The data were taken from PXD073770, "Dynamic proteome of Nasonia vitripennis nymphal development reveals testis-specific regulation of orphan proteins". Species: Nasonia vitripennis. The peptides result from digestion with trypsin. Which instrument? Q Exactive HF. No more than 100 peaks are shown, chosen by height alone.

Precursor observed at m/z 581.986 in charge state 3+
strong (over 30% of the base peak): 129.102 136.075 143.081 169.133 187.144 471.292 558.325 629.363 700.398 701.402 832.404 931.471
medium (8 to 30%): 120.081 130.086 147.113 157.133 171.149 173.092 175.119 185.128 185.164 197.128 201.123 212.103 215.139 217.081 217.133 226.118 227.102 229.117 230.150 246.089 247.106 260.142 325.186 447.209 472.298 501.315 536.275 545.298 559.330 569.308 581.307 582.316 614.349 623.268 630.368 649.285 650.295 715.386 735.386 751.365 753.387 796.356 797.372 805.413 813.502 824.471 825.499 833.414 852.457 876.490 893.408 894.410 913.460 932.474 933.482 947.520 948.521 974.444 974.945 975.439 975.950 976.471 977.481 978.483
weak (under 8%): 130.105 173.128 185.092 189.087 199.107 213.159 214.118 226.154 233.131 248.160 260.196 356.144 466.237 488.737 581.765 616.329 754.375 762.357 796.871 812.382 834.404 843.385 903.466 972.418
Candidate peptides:
1. SETKVTADVIAASPNLK (prob. 99%)
Modifications: none | Formula: C75H130N20O27 | Theoretical neutral mass: 1742.9414 Da | Bond coverage: 10 of 16 | Protein match: D-3-phosphoglycerate dehydrogenase (100116297, A0A7M7G255) | Residues: 54-70 | Stretches of unproven order: S1-E2, T3-V5, T6-D8, P14-N15
Assigned peaks: 129.102 = y1-H2O, 130.086 = y1-NH3, 130.105 = y1-H2O isotope, 147.113 = y1, 189.087 = a2, 217.081 = b2, 260.196 = y2, 325.186 = int PNL, 466.237 = b9²⁺, 471.292 = y4, 472.298 = y4 isotope, 545.298 = b5, 558.325 = y5, 559.330 = y5 isotope, 629.363 = y6, 630.368 = y6 isotope, 700.398 = y7, 701.402 = y7 isotope, 832.404 = b8, 833.414 = b8 isotope, 913.460 = b9-H2O, 931.471 = b9, 932.474 = b9 isotope, 933.482 = b9 2nd isotope